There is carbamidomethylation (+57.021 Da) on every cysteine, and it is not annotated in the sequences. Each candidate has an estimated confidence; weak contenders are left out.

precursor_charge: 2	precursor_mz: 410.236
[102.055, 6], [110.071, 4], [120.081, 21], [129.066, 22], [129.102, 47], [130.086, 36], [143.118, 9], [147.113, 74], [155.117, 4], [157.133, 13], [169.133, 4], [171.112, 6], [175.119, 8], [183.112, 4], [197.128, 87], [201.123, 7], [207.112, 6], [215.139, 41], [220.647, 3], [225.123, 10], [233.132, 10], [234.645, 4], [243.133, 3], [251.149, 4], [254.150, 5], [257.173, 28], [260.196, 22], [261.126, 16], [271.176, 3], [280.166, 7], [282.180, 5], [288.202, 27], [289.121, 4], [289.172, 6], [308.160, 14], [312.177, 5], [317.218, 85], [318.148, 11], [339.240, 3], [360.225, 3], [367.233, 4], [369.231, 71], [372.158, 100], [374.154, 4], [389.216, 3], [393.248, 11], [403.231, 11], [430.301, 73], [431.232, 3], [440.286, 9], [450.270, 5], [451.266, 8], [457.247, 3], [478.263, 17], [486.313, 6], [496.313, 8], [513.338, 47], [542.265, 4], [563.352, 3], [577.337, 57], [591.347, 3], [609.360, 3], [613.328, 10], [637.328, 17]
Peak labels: 102.055 = a1 | 129.102 = y1-H2O | 130.086 = y1-NH3 | 143.118 = internal LG-CO | 147.113 = y1 | 171.112 = internal LG | 215.139 = a2 | 225.123 = b2-H2O | 233.132 = internal IM(ox)-CO | 243.133 = b2 | 257.173 = y5-CH4SO++ | 260.196 = y2 | 261.126 = internal IM(ox) | 289.172 = y5++ | 317.218 = y3 | 318.148 = internal M(ox)LG | 372.158 = b3-H2O | 430.301 = y4 | 431.232 = internal IM(ox)LG | 513.338 = y5-CH4SO | 542.265 = b5-H2O | 577.337 = y5 | 609.360 = b6-CH4SO
Sequence: EIM(ox)LGLK (very strong, 99%)
Modifications: oxidation on M3; Monoisotopic mass: 818.4572 Da; Explained intensity: 60%; Bond coverage: 5 of 6; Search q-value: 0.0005; Protein match: Glutamine--fructose-6-phosphate aminotransferase [isomerizing] 1 (GFPT1, Q06210); Neutral mass: 818.457 Da; Residues whose order the peaks leave open: E1-I2

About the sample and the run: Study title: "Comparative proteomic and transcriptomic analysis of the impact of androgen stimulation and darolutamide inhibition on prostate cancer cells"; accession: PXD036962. Sample species: Homo sapiens. Recorded for this sample: strain: VCaP; material: prostate cancer cell line. Enzyme used for proteolysis: trypsin. Instrument: Q Exactive Plus, HCD.